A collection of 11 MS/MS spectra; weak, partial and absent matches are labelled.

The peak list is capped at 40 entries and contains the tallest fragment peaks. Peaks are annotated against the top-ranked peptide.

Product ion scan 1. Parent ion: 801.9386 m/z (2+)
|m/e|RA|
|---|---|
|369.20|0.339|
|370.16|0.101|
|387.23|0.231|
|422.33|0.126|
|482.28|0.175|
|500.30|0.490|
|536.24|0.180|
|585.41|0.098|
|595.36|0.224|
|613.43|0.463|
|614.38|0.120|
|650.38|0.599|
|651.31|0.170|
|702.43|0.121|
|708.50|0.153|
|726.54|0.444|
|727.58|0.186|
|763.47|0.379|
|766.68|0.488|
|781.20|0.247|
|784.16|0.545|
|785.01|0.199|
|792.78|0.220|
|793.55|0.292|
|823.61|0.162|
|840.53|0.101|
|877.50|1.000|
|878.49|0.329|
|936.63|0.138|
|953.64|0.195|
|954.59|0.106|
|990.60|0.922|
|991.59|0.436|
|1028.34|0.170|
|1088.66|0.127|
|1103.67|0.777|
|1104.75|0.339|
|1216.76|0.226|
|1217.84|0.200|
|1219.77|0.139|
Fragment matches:
  369.20 b(3)-H2O
  370.16 b(3)-H2O isotope
  387.23 b(3)
  422.33 y(4)
  482.28 b(4)-H2O
  500.30 b(4)
  536.24 y(5)
  585.41 a(5)
  595.36 b(5)-H2O
  613.43 b(5)
  614.38 b(5) isotope
  650.38 y(6)
  651.31 y(6) isotope
  708.50 b(6)-H2O
  726.54 b(6)
  727.58 b(6) isotope
  763.47 y(7)
  823.61 b(7)-NH3
  840.53 b(7)
  877.50 y(8)
  878.49 y(8) isotope
  936.63 b(8)-NH3
  953.64 b(8)
  954.59 b(8) isotope
  990.60 y(9)
  991.59 y(9) isotope
  1103.67 y(10)
  1104.75 y(10) isotope
  1216.76 y(11)
  1217.84 y(11) isotope
Putative IDs:
* LSE[+57.0215]IILNINNSTSK, 0.50
* [+57.0215]-LSEIILNINNSTSK, 0.20
Localization is not certain.

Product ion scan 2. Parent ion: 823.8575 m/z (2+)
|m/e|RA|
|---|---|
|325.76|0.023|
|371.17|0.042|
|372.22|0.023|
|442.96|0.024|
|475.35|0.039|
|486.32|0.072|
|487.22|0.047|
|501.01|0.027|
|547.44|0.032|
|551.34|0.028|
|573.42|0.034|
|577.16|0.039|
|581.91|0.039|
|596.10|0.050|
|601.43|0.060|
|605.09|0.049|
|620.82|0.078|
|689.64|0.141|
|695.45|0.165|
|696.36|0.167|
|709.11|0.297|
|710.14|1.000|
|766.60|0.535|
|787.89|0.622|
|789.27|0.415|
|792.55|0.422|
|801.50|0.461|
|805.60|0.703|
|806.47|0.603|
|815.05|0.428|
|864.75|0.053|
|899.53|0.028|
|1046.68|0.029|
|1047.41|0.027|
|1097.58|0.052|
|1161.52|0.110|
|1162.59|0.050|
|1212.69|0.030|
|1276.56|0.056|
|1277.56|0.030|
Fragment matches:
  371.17 y(3)
  372.22 b(3)
  486.32 y(4)
  601.43 y(5)
  815.05 precursor-H2O^2+
  899.53 b(7)
  1161.52 b(9)
  1162.59 b(9) isotope
  1276.56 b(10)
  1277.56 b(10) isotope
Putative IDs:
* NEQEREIM[+15.9949]N[+0.9840]DHSK, 0.95
Explained intensity: 13%; Source protein: SWI/SNF complex subunit SWI3 (SWI3, P32591); Residues: 268-280

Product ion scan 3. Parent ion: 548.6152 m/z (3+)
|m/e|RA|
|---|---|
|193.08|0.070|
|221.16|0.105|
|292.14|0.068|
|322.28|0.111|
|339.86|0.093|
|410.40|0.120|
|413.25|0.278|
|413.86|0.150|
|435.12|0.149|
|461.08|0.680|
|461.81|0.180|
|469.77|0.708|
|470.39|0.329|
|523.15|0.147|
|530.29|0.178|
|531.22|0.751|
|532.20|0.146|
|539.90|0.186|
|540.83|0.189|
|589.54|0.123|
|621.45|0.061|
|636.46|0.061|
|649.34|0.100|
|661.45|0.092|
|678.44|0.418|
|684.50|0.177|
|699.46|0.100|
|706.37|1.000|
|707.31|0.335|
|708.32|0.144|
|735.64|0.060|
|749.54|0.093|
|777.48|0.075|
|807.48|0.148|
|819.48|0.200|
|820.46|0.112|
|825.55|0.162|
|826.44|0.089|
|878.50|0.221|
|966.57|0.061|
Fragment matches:
  339.86 b(6)^2+
  410.40 y(7)^2+
  413.25 b(7)^2+
  461.08 b(8)-H2O^2+
  469.77 b(8)^2+
  540.83 y(9)^2+
  589.54 y(10)^2+
  649.34 y(5)
  661.45 b(6)-NH3
  678.44 b(6)
  706.37 y(6)
  707.31 y(6) isotope
  735.64 y(13)-H2O^2+
  749.54 b(13)^2+
  807.48 b(7)-H2O
  819.48 y(7)
  820.46 y(7) isotope
  825.55 b(7)
  826.44 b(7) isotope
  966.57 y(8)
Putative IDs:
* RVPNPNFLGN[+0.9840]C[+57.0215]NIK, 0.55
* RVPNPNFLGNC[+57.0215]N[+0.9840]IK, 0.40
Localization is not certain.
Source protein: SWI/SNF global transcription activator complex subunit SWP82 (SWP82, P43554); Residues: 547-560

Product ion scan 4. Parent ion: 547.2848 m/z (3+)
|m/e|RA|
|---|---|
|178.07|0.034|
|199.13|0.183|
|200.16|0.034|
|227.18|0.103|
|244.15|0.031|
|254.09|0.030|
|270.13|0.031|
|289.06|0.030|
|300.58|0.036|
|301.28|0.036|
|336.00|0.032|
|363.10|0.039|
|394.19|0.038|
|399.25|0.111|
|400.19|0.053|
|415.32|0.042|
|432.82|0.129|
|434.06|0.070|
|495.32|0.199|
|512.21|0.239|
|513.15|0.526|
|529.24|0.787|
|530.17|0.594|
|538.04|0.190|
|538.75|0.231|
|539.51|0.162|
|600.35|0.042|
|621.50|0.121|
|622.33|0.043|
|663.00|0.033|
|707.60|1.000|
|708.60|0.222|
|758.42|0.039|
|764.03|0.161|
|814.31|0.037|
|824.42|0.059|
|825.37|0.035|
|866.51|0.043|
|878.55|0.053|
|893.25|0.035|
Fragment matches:
  199.13 a(2)
  227.18 b(2)
  399.25 b(3)
  495.32 b(4)-H2O
  512.21 b(9)-H2O^2+ or b(9)-NH3^2+
  513.15 b(4)
  600.35 y(5)
  621.50 y(11)^2+
  707.60 y(12)^2+
  764.03 y(13)^2+
Putative IDs:
* LLD[+57.0215]NVQANDPAREK, 0.40

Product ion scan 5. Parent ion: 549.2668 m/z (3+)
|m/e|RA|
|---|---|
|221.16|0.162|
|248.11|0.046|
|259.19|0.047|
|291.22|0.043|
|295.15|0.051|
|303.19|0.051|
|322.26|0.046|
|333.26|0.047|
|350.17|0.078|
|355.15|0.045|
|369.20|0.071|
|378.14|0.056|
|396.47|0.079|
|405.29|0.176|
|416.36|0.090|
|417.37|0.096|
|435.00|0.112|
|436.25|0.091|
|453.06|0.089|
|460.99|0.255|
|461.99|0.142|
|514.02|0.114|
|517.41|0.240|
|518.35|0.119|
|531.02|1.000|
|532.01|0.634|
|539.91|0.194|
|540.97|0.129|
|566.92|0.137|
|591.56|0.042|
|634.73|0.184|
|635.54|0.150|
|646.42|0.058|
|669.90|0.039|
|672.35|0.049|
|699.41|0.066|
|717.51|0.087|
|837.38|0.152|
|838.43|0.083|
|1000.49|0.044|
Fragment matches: nothing assigned
Putative IDs: unassigned

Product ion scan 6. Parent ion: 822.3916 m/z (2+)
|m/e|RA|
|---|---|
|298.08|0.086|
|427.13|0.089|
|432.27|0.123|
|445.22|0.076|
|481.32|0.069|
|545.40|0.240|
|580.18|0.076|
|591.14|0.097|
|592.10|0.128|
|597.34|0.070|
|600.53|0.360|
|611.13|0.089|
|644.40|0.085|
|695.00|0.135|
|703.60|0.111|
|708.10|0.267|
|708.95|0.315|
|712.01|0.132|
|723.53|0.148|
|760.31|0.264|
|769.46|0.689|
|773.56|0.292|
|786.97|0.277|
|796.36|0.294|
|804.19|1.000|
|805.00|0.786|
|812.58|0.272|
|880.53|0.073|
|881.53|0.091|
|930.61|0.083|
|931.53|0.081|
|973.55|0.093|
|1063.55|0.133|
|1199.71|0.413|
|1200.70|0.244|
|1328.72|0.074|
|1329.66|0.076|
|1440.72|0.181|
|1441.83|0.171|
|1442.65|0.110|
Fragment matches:
  298.08 b(2)-H2O
  427.13 b(3)-H2O
  432.27 y(4)
  445.22 b(3)
  545.40 y(5)
  600.53 y(11)^2+
  644.40 y(6)
  881.53 b(7)-H2O
  973.55 y(9)
  1199.71 y(11)
  1200.70 y(11) isotope
  1328.72 y(12)
  1329.66 y(12) isotope
  1440.72 y(13)-NH3
  1441.83 y(13)-NH3 isotope
Putative IDs:
* E[+57.0215]EEPENNTVIEGVK, 0.20
* EE[+57.0215]EPENNTVIEGVK, 0.15
Localization is not certain.

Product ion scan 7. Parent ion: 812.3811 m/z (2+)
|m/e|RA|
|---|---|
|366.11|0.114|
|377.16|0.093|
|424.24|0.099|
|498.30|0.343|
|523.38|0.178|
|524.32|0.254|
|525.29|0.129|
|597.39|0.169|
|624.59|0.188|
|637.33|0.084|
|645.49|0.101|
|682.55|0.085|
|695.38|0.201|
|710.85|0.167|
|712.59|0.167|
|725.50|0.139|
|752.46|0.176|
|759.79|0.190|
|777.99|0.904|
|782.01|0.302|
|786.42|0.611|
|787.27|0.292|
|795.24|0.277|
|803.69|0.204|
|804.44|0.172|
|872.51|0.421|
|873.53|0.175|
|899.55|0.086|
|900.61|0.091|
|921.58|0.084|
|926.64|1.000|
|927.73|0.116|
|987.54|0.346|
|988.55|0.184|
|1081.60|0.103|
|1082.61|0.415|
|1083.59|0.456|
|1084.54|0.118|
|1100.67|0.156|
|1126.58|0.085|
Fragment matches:
  377.16 b(4)
  498.30 y(3)
  524.32 b(5)
  597.39 y(4)
  624.59 y(9)^2+
  637.33 b(6)
  725.50 y(5)
  752.46 b(7)
  803.69 precursor-H2O^2+
  872.51 y(6)
  873.53 y(6) isotope
  899.55 b(8)
  987.54 y(7)
  988.55 y(7) isotope
  1083.59 y(8)-NH3
  1084.54 y(8)-NH3 isotope
  1100.67 y(8)
  1126.58 b(10)
Putative IDs:
* FGGDFLDFQVHE[+57.0215]R, 0.45
* FGGDFLDFQVH[+57.0215]ER, 0.30
Localization is not certain.

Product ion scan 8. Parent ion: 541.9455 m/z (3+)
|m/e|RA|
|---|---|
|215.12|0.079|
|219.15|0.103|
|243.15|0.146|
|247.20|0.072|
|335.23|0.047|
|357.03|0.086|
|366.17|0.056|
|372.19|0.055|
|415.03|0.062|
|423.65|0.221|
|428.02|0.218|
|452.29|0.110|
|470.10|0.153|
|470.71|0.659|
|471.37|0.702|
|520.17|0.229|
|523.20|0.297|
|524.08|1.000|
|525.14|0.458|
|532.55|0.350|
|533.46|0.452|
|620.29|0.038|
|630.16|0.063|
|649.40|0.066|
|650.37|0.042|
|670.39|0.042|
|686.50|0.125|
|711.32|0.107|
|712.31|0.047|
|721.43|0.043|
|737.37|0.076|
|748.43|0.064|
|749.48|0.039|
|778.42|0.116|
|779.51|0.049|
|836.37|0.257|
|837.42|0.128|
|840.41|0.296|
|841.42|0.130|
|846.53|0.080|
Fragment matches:
  366.17 b(3)
  423.65 y(7)^2+
  620.29 y(5)
  630.16 y(10)^2+
  686.50 y(11)^2+
  778.42 b(6)
  779.51 b(6) isotope
  846.53 y(7)
Putative IDs:
* DHLIIE[+57.0215]PEEEKSK, 0.30

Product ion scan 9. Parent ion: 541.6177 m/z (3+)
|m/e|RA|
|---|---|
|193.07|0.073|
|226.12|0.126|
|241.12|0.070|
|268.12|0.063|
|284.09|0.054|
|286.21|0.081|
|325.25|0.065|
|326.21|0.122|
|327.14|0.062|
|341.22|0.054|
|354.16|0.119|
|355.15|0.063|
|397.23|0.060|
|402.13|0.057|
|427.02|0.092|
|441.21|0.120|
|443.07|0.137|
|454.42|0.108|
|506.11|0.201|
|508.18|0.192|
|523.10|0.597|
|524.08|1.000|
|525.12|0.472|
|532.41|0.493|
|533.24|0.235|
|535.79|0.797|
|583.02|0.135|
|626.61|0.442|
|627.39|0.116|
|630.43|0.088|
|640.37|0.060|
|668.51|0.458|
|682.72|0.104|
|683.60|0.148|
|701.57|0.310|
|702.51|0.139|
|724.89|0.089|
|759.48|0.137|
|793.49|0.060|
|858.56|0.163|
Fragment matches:
  241.12 b(2)-H2O
  354.16 b(3)-H2O
  397.23 y(6)^2+
  441.21 b(4)-H2O
  454.42 y(3)
  535.79 precursor-H2O^3+
  583.02 y(9)^2+
  626.61 y(10)^2+
  682.72 b(11)^2+
  793.49 y(6)
Putative IDs:
* EEISDQKPIEH[+57.0215]IK, 0.40
* EEISDQKPIE[+57.0215]HIK, 0.20
Localization is not certain.

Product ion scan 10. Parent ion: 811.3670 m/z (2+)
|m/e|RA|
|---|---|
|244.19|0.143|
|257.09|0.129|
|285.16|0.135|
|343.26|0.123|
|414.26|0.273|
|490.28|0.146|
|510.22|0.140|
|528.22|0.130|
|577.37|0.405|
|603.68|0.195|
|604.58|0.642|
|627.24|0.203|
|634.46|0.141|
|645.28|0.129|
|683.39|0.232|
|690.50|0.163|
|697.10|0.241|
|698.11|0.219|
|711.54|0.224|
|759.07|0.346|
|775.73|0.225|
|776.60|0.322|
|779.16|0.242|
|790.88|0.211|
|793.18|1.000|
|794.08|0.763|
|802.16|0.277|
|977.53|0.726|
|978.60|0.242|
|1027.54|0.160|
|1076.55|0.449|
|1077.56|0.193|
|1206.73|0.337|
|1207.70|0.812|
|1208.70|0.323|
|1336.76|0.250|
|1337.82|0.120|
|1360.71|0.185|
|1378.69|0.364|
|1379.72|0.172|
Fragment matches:
  244.19 y(2)
  343.26 y(3)
  490.28 y(4)
  528.22 b(5)-H2O
  577.37 y(5)
  603.68 y(10)^2+
  627.24 b(6)-H2O
  645.28 b(6)
  690.50 y(6)
  711.54 y(12)^2+
  977.53 y(8)
  978.60 y(8) isotope
  1027.54 b(9)-H2O
  1076.55 y(9)
  1077.56 y(9) isotope
  1360.71 b(12)-H2O
  1378.69 b(12)
  1379.72 b(12) isotope
Putative IDs:
* EASEEVD[+57.0215]DLSM[+15.9949]VPK, 0.35
* EASEEVDD[+57.0215]LSM[+15.9949]VPK, 0.35
Localization is not certain.

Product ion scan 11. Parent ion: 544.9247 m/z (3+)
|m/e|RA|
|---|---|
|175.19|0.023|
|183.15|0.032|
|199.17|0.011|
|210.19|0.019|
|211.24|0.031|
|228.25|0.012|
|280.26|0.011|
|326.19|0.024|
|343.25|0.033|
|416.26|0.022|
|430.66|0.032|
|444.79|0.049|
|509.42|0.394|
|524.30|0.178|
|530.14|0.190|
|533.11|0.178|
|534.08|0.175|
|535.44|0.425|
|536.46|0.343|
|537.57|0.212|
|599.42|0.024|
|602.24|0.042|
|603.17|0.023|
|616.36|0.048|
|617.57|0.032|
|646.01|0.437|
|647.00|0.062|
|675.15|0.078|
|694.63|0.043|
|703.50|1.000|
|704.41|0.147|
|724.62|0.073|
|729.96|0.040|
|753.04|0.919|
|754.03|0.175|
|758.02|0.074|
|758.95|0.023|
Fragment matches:
  175.19 y(1)
  211.24 b(2)-NH3
  228.25 b(2)
  326.19 b(3)-NH3
  343.25 b(3)
  416.26 y(6)^2+
  509.42 y(7)^2+
  602.24 y(9)^2+
  616.36 b(6)
  646.01 y(10)^2+
  675.15 y(5)
  703.50 y(11)^2+
  729.96 b(12)^2+
  753.04 y(12)^2+
Putative IDs:
* KVDSGEE[+57.0215]RNEQER, 0.50
* KVDSGEERNE[+57.0215]QER, 0.10
* KVDSGEERNEQE[+57.0215]R, 0.05
* KVDSGE[+57.0215]ERNEQER, 0.05
Localization is not certain.

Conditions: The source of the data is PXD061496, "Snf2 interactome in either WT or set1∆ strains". The sample was taken from Saccharomyces cerevisiae. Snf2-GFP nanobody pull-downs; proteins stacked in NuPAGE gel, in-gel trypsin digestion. Proteolytic enzyme: trypsin. The instrument used was Orbitrap Fusion. Fragment m/z values are accurate only to about 0.5.